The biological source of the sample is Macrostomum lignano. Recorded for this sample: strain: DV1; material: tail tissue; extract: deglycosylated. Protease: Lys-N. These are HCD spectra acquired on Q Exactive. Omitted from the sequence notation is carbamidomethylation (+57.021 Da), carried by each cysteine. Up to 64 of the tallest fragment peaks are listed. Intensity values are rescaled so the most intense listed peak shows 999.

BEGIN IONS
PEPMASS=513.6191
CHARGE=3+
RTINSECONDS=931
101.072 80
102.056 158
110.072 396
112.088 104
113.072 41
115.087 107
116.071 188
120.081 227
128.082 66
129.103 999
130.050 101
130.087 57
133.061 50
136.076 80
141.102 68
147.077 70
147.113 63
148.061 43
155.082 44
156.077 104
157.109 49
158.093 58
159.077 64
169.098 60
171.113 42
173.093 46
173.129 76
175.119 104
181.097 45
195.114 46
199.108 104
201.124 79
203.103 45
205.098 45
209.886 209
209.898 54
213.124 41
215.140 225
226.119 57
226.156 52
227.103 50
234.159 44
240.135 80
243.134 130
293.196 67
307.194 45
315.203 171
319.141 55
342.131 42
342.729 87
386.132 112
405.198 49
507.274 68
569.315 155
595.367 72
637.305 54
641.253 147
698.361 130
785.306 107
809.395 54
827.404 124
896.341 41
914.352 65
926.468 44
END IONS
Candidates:
1) KRQVTVEEGHRLS | fairly confident, 90%
Formula: C64H111N23O21 | Mass error: +1.9 ppm | Stretches of unproven order: K1-T5, G9-S13
Peak assignments: 101.072 [imm Q] | 102.056 [imm E] | 110.072 [imm H] | 112.088 [imm R-NH3] | 201.124 [y2-H2O+] | 307.194 [b5++] | 405.198 [y7-H2O++] | 569.315 [y5+] | 595.367 [b5-H2O+] | 698.361 [y6+] | 809.395 [y7-H2O+] | 827.404 [y7+] | 926.468 [y8+]